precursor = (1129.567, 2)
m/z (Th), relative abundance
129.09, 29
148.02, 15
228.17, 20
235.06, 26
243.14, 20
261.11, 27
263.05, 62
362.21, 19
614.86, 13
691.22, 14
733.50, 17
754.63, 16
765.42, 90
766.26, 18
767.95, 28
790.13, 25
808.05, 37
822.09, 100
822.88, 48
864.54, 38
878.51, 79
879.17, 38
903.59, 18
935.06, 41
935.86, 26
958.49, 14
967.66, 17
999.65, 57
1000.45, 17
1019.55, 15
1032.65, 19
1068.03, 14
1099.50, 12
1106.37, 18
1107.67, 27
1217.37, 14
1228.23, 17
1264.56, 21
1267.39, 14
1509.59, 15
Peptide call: VYVKPDM(ox)HLEGEDLLLEIE
Match confidence: firm, 99%
Molecular formula: C101H160N22O34S
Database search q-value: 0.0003
Taxon: Xenopus laevis
Residues the ladder does not order: V1-Y2, K4-L9, G11-D13
Marked peaks: 148.02 y1, 235.06 a2, 243.14 y2-H2O, 261.11 y2, 263.05 b2, 362.21 b3, 614.86 b10 2+, 765.42 b13 2+, 822.09 b14 2+, 878.51 b15 2+, 935.06 b16 2+, 958.49 a8, 999.65 b17 2+, 1099.50 b9, 1267.39 b11-H2O

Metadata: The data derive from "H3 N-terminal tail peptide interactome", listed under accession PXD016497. The sample was taken from Xenopus laevis. Conditions of this sample: material: egg extract; extract: biotinylated H3.3 N-terminal tail peptide pull-down, streptavidin beads. The peptides come from proteins digested with trypsin. The fragmentation method was HCD, and the measurements were made on Orbitrap Fusion. Expect fragment mass errors of up to 0.5 m/z.